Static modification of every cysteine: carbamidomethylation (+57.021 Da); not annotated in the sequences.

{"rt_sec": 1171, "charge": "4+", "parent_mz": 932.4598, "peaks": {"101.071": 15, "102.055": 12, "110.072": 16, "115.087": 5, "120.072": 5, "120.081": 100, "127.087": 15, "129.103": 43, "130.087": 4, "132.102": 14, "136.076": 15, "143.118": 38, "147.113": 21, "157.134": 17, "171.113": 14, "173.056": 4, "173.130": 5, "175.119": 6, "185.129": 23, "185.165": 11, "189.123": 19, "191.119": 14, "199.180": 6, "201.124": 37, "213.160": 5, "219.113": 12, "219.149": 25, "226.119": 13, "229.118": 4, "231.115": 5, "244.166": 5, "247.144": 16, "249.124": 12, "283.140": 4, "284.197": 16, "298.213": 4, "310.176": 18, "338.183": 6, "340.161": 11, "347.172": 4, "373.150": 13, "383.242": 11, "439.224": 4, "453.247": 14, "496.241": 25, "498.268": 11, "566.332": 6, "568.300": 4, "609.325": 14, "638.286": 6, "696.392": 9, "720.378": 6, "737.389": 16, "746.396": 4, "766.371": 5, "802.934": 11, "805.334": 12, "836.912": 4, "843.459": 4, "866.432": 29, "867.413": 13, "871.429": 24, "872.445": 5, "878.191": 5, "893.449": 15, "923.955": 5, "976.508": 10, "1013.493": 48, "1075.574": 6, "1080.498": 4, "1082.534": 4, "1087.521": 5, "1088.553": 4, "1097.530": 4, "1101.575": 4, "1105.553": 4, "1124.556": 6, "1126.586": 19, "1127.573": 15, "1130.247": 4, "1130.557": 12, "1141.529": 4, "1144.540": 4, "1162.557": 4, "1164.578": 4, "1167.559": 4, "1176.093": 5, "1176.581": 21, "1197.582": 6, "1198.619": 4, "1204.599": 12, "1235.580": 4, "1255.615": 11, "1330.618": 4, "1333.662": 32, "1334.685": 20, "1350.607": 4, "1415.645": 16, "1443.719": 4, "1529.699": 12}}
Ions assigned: 147.11 is y1, 310.18 is y2, 439.22 is y3, 496.24 is y4, 609.33 is y5, 737.39 is y6, 866.43 is y7, 1013.49 is y8, 1126.59 is y9, 1255.62 is y10, 1415.65 is y11, 1529.70 is y12, 1197.58 is y19++, 247.14 is b2, 638.29 is b5, 766.37 is b6, 976.51 is b8, 1075.57 is b9, 1333.66 is b11, 836.91 is b14++, 893.45 is b15++, 129.10 is y1-H2O, 130.09 is y1-NH3, 219.15 is a2, 340.16 is internal PQN, 453.25 is internal PQNL, 566.33 is internal PQNLI, 568.30 is internal PLVEE, 101.07 is imm(Q), 102.06 is imm(E), 120.08 is imm(F), 136.08 is imm(Y)
Rank 1: VFDEFKPLVEEPQNLIK(+43.01)QNCELFEQLGEYK, very likely, 90%
Modifications: carbamylation on K17
Precursor error: -5.0 ppm
Intensity explained: 48%
Backbone bonds with an ion: 20 of 29
Species: Homo sapiens
Order taken from the database: V1-F2, D3-F5, P7-L8, P12-N14, I16-Q18

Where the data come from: This sample is of Homo sapiens origin. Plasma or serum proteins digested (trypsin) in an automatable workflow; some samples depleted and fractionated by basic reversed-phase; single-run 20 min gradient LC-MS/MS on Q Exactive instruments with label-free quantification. The peptides result from digestion with trypsin. Peptide fragmentation: HCD.